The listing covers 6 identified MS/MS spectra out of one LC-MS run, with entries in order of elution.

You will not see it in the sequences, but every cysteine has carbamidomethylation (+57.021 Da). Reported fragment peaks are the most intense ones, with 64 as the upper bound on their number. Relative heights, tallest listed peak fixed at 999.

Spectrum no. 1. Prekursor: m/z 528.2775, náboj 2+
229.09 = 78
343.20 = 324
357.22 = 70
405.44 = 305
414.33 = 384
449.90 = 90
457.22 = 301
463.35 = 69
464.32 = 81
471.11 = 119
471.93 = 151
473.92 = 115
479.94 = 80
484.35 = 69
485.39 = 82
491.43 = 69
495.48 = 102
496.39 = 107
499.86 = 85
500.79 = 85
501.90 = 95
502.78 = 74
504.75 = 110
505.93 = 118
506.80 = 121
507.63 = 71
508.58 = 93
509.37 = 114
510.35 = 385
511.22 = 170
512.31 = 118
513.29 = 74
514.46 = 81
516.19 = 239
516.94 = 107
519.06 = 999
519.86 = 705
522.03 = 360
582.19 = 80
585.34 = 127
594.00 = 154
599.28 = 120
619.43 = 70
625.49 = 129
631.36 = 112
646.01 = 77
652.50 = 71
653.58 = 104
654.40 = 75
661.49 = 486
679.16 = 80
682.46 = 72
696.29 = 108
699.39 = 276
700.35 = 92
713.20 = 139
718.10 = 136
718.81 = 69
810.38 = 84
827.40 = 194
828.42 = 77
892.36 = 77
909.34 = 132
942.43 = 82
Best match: LDQNQNPVK, secure
Modified residues: none | Formula: C44H74N14O16 | Theoretical neutral mass: 1054.5407 Da
Labelled peaks: precursor-H2O(2+) at 519.06, y7(2+) at 414.33, y3 at 343.20, y4 at 457.22, y6 at 699.39, y7 at 827.40, y8(2+) at 471.93, b6 at 713.20, b8 at 909.34, y5 at 585.34, b5 at 599.28, b4 at 471.11, b6-NH3 at 696.29, y6 iso1 at 700.35, b7 at 810.38, y8 at 942.43, b5-NH3 at 582.19, y7 iso1 at 828.42, b8-NH3 at 892.36, y6-NH3 at 682.46, b3 at 357.22

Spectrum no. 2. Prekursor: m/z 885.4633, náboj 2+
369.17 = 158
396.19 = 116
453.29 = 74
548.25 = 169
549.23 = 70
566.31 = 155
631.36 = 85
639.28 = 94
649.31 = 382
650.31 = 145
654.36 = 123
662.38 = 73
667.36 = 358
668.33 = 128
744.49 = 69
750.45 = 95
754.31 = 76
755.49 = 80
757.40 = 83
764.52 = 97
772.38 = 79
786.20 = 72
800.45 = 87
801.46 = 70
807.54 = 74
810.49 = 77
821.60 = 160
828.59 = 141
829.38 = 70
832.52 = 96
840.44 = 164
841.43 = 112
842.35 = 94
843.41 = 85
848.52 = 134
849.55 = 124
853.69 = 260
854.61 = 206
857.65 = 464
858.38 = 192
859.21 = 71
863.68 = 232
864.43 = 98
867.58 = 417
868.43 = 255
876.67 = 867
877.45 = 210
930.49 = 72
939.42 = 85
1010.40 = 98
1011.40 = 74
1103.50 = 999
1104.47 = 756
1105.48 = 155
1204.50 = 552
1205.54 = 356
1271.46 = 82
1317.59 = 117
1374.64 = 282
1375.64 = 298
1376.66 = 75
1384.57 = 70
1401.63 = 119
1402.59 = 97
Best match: GPAGLGLTPSAWEASSLR, probable
Modified residues: none | Formula: C78H124N22O25 | Theoretical neutral mass: 1768.9108 Da
Labelled peaks: y10 at 1103.50, precursor-H2O(2+) at 876.67, y10 iso1 at 1104.47, y11 at 1204.50, b8-H2O at 649.31, b8 at 667.36, y11 iso1 at 1205.54, y13 iso1 at 1375.64, y13 at 1374.64, b7-H2O at 548.25, b7 at 566.31, b8-H2O iso1 at 650.31, y7 at 848.52, b8 iso1 at 668.33, y12 at 1317.59, b5 at 396.19, a8 at 639.28, b6 at 453.29, y6 at 662.38, y14(2+) at 744.49

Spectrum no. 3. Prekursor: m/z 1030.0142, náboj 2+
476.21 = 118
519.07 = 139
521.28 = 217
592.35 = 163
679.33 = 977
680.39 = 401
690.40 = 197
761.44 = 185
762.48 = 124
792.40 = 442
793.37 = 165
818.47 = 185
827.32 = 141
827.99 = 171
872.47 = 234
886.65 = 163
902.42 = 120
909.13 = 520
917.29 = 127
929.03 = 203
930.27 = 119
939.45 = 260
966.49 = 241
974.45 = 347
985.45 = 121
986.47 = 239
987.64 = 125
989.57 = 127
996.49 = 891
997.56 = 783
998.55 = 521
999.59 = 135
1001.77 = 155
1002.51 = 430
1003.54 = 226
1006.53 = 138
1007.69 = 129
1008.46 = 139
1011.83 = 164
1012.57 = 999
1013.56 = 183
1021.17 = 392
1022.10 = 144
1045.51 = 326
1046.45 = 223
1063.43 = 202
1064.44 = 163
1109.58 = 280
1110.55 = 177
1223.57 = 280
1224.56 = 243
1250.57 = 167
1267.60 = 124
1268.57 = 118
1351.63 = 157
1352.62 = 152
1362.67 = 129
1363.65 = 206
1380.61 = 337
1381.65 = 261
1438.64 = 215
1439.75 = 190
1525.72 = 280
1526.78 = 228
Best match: ELYQSSQNLGFISASTWK, secure
Modified residues: none | Formula: C93H139N23O30 | Theoretical neutral mass: 2058.0058 Da
Labelled peaks: y6 at 679.33, y9 at 996.49, y16(2+) at 909.13, y7 at 792.40, y6 iso1 at 680.39, precursor-H2O(2+) at 1021.17, b12 at 1380.61, b9-H2O at 1045.51, y14 at 1525.72, y10 at 1109.58, y11 at 1223.57, b12 iso1 at 1381.65, y8 at 939.45, y11 iso1 at 1224.56, y14 iso1 at 1526.78, y4 at 521.28, y13 at 1438.64, b12-NH3 at 1363.65, b9 at 1063.43, y13 iso1 at 1439.75, b7-H2O or y15-H2O(2+) at 818.47, y10 iso1 at 1110.55, b11-NH3 at 1250.57, y7 iso1 at 793.37, b9 iso1 at 1064.44, y5 at 592.35, y12 at 1351.63, y12 iso1 at 1352.62, b12-H2O at 1362.67, b11 at 1267.60, b11 iso1 at 1268.57

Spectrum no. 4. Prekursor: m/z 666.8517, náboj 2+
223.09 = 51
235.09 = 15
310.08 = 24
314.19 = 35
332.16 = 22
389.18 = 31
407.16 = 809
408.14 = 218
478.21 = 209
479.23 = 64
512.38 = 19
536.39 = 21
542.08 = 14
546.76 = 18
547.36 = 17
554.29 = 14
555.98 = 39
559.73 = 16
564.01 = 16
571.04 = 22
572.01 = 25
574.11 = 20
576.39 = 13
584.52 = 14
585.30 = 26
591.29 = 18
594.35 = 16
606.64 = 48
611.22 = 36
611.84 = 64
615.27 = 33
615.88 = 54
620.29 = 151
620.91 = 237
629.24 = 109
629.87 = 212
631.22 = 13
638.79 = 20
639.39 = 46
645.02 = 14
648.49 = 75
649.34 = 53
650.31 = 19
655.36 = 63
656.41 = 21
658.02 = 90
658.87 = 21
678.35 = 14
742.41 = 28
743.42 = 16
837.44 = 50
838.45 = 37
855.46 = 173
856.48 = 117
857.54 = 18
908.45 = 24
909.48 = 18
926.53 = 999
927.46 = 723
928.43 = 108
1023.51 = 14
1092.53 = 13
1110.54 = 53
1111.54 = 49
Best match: VSFAHLSLAPSFG, secure
Modified residues: none | Formula: C63H93N15O17 | Theoretical neutral mass: 1331.6874 Da
Labelled peaks: b9 at 926.53, y4 at 407.16, b9 iso1 at 927.46, y4 iso1 at 408.14, y5 at 478.21, b8 at 855.46, b12-H2O(2+) at 620.29, b8 iso1 at 856.48, b12(2+) at 629.24, y9 at 928.43, precursor-H2O(2+) at 658.02, y5 iso1 at 479.23, b6 at 655.36, b11 at 1110.54, y2 at 223.09, b8-H2O at 837.44, y4-H2O at 389.18, b7 at 742.41, b9-H2O at 908.45, y3 at 310.08, b6 iso1 at 656.41, b9-H2O iso1 at 909.48, b7 iso1 at 743.42, b10 at 1023.51

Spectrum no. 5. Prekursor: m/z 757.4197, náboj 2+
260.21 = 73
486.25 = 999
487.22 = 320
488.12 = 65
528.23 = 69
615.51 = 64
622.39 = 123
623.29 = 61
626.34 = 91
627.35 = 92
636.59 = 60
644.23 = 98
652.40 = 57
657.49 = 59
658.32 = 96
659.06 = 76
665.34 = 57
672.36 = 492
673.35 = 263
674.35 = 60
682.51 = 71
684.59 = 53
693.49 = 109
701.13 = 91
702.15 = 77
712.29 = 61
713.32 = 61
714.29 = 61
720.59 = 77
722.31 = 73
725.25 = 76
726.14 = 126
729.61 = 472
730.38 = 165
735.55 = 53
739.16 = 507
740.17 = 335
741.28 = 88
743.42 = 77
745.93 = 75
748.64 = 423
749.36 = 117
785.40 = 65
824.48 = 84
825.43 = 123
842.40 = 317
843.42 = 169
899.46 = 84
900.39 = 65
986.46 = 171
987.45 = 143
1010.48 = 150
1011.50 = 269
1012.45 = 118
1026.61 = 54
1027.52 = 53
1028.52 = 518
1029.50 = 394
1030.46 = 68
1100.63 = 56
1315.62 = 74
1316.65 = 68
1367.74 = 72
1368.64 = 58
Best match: VVSELSNIWPELK, secure
Modified residues: none | Formula: C70H112N16O21 | Theoretical neutral mass: 1512.8188 Da
Labelled peaks: y4 at 486.25, b9 at 1028.52, y5 at 672.36, precursor-H2O(2+) at 748.64, b9 iso1 at 1029.50, y4 iso1 at 487.22, b8 at 842.40, b9-NH3 at 1011.50, y5 iso1 at 673.35, y8 at 986.46, b8 iso1 at 843.42, b9-H2O at 1010.48, b8-NH3 at 825.43, b9-NH3 iso1 at 1012.45, precursor-NH3(2+) at 749.36, y11(2+) at 658.32, y7 at 899.46, b8-H2O at 824.48, y11 at 1315.62, y2 at 260.21, b12 at 1367.74, b5 at 528.23, y11 iso1 at 1316.65, y6 at 785.40, b7-NH3 at 712.29, b12 iso1 at 1368.64

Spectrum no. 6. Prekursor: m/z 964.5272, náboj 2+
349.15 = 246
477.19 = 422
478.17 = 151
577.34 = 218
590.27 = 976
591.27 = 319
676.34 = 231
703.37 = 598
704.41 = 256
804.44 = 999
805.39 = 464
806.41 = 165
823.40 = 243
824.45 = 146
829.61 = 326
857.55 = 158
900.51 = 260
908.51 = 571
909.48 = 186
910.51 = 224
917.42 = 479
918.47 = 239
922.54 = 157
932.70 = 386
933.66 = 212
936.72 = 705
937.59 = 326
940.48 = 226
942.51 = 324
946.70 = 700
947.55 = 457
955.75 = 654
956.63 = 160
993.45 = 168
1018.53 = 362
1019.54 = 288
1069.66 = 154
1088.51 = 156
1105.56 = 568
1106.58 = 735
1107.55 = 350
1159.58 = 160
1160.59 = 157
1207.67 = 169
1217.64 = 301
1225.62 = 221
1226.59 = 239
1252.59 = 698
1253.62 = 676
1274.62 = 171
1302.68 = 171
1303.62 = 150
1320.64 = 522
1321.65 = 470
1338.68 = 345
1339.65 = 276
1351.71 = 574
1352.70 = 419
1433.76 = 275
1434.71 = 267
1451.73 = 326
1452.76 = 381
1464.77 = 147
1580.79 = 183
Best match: AYSAAIVFSTLTLLQDSK, secure
Modified residues: none | Formula: C88H142N20O28 | Theoretical neutral mass: 1927.0302 Da
Labelled peaks: y7 at 804.44, y5 at 590.27, b11-H2O at 1106.58, y11 at 1252.59, y11 iso1 at 1253.62, precursor-H2O(2+) at 955.75, y6 at 703.37, y12 at 1351.71, y10 at 1105.56, b13-H2O at 1320.64, y8 at 917.42, b13-H2O iso1 at 1321.65, y7 iso1 at 805.39, y4 at 477.19, y12 iso1 at 1352.70, y9 at 1018.53, b11-H2O iso1 at 1107.55, b13 at 1338.68, b14 at 1451.73, y5 iso1 at 591.27, y9 iso1 at 1019.54, b13 iso1 at 1339.65, b14-H2O at 1433.76, b14-H2O iso1 at 1434.71, y8-NH3 at 900.51, y6 iso1 at 704.41, y3 at 349.15, b8 at 823.40, y8 iso1 at 918.47, b7 at 676.34, b9 at 910.51, b12 at 1225.62, b6 at 577.34, b12-H2O at 1207.67, b10-H2O at 993.45, y10-NH3 at 1088.51, y4 iso1 at 478.17, y13 at 1464.77, b8 iso1 at 824.45

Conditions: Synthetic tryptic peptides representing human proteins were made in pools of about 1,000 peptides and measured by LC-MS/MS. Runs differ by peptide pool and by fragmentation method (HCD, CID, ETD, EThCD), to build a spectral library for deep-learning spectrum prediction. Sample details: run type: standard; material: synthetic tryptic peptide pool. Instrument used: Orbitrap Fusion ETD. Fragmentation used: CID. The fragment scans are low resolution (about ±0.5 m/z). Sample: chemically synthesised peptides.